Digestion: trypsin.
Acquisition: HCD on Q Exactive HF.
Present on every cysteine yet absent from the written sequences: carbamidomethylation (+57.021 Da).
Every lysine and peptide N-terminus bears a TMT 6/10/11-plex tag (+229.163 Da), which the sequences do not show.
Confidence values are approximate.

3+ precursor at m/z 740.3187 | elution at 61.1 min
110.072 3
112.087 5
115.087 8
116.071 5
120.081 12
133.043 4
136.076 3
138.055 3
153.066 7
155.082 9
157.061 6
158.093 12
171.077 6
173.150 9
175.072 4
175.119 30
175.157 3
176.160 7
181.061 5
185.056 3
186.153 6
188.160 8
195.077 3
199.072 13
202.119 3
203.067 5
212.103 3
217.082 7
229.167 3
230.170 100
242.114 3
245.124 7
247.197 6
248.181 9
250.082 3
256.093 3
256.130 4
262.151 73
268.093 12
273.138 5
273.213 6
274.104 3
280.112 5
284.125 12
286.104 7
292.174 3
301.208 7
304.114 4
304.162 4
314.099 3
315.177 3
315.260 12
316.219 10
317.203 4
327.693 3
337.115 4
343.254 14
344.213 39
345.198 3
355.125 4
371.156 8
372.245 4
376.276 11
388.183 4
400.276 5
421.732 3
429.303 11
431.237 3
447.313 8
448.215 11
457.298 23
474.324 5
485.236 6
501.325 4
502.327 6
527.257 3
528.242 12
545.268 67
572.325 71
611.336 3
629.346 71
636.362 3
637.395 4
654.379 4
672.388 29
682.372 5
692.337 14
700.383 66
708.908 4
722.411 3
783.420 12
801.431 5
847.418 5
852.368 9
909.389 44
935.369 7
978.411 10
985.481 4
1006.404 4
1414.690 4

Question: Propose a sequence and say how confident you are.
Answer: NLDGAM(+15.99)SDM(+15.99)NGCFPGESR (prob. 0.99)

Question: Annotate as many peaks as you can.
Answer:
R-17 immonium: 112.087
F immonium: 120.081
C(cam) immonium: 133.043
int PG: 155.082
y1-17: 158.093
int SD-28: 175.072
y1: 175.119
int SD-18: 185.056
int ES-18: 199.072
int SD: 203.067
int ES: 217.082
tag ion: 230.170
y2-17: 245.124
int GES-18: 256.093
y2: 262.151
y5^2+: 273.138
int GES: 274.104
int PGE: 284.125
a1: 316.219
b1: 344.213
int PGES: 371.156
a2: 429.303
y4: 448.215
b2: 457.298
y5-18: 527.257
y5-17: 528.242
y5: 545.268
b3: 572.325
b4-18: 611.336
b4: 629.346
a5: 672.388
b5-18: 682.372
y6: 692.337
b5: 700.383
b6-64: 783.420
b6: 847.418
y7: 852.368
y8: 909.389
b8-64: 985.481
y9-17: 1006.404